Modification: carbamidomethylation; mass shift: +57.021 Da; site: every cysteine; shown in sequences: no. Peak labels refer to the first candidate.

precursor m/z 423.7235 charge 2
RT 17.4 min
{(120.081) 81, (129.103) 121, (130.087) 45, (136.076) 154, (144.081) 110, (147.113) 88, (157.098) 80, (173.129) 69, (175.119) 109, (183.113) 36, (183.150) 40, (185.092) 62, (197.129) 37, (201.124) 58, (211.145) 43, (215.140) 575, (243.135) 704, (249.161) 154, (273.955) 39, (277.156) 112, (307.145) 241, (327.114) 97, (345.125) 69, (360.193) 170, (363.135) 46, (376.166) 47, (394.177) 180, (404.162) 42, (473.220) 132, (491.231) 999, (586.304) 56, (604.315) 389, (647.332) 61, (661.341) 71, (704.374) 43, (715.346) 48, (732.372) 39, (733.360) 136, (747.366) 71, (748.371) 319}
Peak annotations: y1-18 at 129.103, y1-17 at 130.087, y1 at 147.113, PS-28 internal at 157.098, IP-28 internal at 183.150, PS internal at 185.092, IP internal at 211.145, a2 at 215.140, b2 at 243.135, y2 at 307.145, PSC-18 internal at 327.114, PSC internal at 345.125, y3-18 at 376.166, y3 at 394.177, y4-18 at 473.220, y4 at 491.231, y5-18 at 586.304, y5 at 604.315, y6-18 at 715.346, y6 at 733.360
Best match: IEIPSCK
P(correct): 0.99
Mods: only the fixed ones
Formula: C36H63N9O12S
Monoisotopic mass: 845.4317 Da
Error: +0.9 ppm
Intensity explained: 70%
Protein match: Structural maintenance of chromosomes flexible hinge domain-containing protein 1 (SMCHD1, A6NHR9)
Protein positions: 1013-1019
Precursor neutral mass: 845.432 Da
Residues whose order the peaks leave open: none

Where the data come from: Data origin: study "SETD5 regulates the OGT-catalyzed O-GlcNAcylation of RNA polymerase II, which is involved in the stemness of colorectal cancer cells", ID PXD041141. The specimen is from Homo sapiens. Conditions of this sample: strain: HEK293T; material: cells, anti-FLAG immunoprecipitate (SETD5 gel band); genotype: Flag-SETD5 and OGT overexpression; treatment: Thiamet-G (OGA inhibitor); extract: anti-FLAG immunoprecipitation, in-gel tryptic digest. Protease: trypsin. How were the spectra acquired? On Orbitrap Fusion Lumos, using HCD.